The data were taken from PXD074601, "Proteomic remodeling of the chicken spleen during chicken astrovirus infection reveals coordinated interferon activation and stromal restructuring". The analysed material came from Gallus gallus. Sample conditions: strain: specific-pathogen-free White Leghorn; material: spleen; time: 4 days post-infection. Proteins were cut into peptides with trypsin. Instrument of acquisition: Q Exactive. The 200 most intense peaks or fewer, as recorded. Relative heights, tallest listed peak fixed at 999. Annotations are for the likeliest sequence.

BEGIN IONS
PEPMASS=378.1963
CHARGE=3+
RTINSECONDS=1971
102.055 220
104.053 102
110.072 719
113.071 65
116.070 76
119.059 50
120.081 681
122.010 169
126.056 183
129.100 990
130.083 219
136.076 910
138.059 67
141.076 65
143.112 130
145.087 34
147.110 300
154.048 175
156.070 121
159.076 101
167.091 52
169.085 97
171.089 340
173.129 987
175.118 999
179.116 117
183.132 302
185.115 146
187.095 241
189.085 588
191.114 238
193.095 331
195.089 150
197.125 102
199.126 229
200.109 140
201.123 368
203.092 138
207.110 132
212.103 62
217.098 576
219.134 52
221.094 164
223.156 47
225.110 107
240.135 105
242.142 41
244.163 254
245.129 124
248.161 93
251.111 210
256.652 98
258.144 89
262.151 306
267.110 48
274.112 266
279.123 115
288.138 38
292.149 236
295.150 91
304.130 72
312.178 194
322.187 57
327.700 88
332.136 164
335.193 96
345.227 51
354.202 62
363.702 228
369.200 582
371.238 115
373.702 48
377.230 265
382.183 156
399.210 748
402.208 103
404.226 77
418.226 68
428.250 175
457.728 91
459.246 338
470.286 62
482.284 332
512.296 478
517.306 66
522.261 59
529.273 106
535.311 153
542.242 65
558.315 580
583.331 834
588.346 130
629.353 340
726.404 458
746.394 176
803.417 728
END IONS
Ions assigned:
y_1 +R 175.12
y_2 +S 262.15
y_3 +H 399.21
y_3(2+) 200.11
y_4 +I 512.30
y_4(2+) 256.65
y_5 +A 583.33
y_6 +Y 746.39
y_6(2+) 373.70
y_7 +G 803.42
y_7(2+) 402.21
b_2 +LS 201.12
y_2-NH3 245.13
y_3-NH3 382.18
y_8-H2O(2+) 457.73
a_2 173.13
int AIH 322.19
imm. E 102.06
imm. H 110.07
imm. Y 136.08
Likeliest peptide: LSEGYAIHSR
How sure: 99%
PTMs: none
Chemical formula: C49H77N15O16
Theoretical neutral mass: 1131.5673 Da
Error: -0.2 ppm
From protein: Proteasome subunit beta 1 (PSMB1, A0A8V0XYZ5)
Position in protein: 53-62
Looks chimeric with: C(mmts)EKPFLGHR (3+, m/z 378.18): y_2 312.18, y_3 369.20, y_4 482.28, y_5 629.35, y_6 726.40